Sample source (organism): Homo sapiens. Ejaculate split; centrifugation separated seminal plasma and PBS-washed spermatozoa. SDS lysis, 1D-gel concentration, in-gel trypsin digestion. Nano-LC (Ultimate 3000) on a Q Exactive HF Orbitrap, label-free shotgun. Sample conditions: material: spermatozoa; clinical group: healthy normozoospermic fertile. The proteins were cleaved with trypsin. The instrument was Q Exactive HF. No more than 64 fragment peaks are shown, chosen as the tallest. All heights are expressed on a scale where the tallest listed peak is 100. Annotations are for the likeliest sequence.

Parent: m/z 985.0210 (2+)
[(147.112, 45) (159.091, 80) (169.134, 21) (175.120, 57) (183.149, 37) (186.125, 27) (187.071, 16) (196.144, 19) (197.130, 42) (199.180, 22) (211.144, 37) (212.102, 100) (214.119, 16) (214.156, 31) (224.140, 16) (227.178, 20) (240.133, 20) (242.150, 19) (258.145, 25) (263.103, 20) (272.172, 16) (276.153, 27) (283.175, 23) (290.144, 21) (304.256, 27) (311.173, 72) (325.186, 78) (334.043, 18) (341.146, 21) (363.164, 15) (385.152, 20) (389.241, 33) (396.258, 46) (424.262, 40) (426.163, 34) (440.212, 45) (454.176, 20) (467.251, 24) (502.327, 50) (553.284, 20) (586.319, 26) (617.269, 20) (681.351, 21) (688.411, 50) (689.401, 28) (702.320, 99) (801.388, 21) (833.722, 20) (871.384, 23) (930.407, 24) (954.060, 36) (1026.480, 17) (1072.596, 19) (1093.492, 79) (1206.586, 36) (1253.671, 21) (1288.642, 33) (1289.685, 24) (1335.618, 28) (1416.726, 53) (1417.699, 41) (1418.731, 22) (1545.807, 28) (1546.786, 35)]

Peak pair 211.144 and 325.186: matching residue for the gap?
They sit 114.042 apart, and that matches asparagine (N) (residue mass 114.043).

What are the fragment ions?
147.112: y1 +K | 276.153: y2 +E | 389.241: y3 +L | 502.327: y4 +L | 688.411: y5 +W | 1072.596: y9 | 1416.726: y13 | 1545.807: y14 +E | 211.144: b2 +LP | 325.186: b3 +N | 424.262: b4 +V | 681.351: b7 +EGA | 258.145: y2-18 | 183.149: a2 | 396.258: a4 | 311.173: internal PNV | 440.212: internal PNVE | 159.091: imm(W)

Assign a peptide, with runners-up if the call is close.
#1 LPNVEGASESPSIWLLEK, confident, 99%
Further peaks fit a co-eluting peptide: QLC[Carbamidomethyl]SFEIYEVPWEDR/2 at m/z 985.95, with 175.120: y1 | 242.150: b2 | 290.144: y2 | 702.320: y5 | 801.388: y6 | 1093.492: y8 | 1335.618: y10